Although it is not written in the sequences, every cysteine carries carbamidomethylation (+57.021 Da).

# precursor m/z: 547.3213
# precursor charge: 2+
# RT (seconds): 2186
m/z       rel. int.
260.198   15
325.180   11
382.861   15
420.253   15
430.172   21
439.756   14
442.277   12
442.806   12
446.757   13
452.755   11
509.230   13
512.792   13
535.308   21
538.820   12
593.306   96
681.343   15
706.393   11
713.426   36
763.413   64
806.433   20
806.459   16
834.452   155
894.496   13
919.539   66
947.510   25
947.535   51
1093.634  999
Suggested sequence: (pyro)-QLRPDLGALK
Chance of being right: 99%
Formula: C49H84N14O14
Precursor error: -1.0 ppm
Explained intensity: 29%
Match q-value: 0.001
Protein match: Uncharacterized isomerase CC_3221 (CC_3221, Q9A3I3)
Location: 159-168
Neutral mass: 1092.628 Da
Order not fixed by the main ion series: Q1-R3, P4-D5
Annotated peaks: y(2)+ at 260.198, b(5)+ at 593.306, b(6)+ at 706.393, y(7)+ at 713.426, b(7)+ at 763.413, a(8)+ at 806.459, b(8)+ at 834.452, a(9)+ at 919.539, b(9)+ at 947.535

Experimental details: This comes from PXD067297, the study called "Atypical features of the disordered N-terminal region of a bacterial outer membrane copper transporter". Material from Caulobacter vibrioides NA1000 was analysed. Recorded for this sample: strain: NA1000; medium: PYE. Proteins were subjected to digestion with trypsin. The spectra were recorded on timsTOF Pro.